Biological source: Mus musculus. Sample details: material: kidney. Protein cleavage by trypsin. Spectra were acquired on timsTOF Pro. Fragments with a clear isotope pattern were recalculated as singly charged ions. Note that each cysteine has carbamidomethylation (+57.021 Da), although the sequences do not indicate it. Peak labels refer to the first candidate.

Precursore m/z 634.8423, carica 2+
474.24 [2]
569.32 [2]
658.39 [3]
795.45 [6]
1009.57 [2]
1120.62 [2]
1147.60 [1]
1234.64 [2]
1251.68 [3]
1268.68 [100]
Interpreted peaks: y6 658.39; y7 795.45; y8 1009.57; y9++ 569.32; b3 474.24; precursor 1268.68
Leading candidate: MQK[hydroxyisobutyryl]HLDLAAR (prob. 40%)
Neutral mass: 1267.670 Da